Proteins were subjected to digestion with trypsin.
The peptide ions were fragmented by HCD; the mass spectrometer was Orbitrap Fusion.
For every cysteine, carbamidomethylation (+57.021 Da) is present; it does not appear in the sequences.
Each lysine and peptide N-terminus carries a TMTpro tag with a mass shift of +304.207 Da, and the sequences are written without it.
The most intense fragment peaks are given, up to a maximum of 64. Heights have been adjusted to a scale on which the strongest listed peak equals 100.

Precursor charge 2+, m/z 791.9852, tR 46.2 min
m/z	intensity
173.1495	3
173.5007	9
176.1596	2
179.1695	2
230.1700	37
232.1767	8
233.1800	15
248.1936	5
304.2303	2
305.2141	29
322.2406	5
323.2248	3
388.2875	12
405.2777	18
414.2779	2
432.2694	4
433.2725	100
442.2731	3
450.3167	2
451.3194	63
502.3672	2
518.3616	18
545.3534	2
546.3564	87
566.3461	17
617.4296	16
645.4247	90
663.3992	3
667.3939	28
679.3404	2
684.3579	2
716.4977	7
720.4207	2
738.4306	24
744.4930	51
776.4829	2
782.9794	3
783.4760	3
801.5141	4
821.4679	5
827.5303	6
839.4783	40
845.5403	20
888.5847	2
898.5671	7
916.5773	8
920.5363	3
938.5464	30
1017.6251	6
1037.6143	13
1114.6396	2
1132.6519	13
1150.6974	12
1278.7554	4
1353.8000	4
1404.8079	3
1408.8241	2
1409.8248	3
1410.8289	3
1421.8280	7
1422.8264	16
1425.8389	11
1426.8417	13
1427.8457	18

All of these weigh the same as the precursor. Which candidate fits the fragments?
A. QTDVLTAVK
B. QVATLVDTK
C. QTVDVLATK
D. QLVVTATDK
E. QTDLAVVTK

The answer is QLVVTATDK, option D. b and y ions that find a matching peak: 4 for A, 6 for B, 4 for C, 16 for D and 4 for E.

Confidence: 99%
Assigned peaks: 305.2141 (tag ion), 405.2777 (a1), 433.2725 (b1), 451.3194 (y1), 518.3616 (a2), 546.3564 (b2), 566.3461 (y2), 617.4296 (a3), 645.4247 (b3), 667.3939 (y3), 716.4977 (a4), 720.4207 (y4-H2O), 738.4306 (y4), 744.4930 (b4), 782.9794 (prec-H2O++), 783.4760 (prec-NH3++), 821.4679 (y5-H2O), 827.5303 (b5-H2O), 839.4783 (y5), 845.5403 (b5), 888.5847 (a6), 898.5671 (b6-H2O), 916.5773 (b6), 920.5363 (y6-H2O), 938.5464 (y6), 1017.6251 (b7), 1037.6143 (y7), 1114.6396 (b8-H2O), 1132.6519 (b8), 1150.6974 (y8)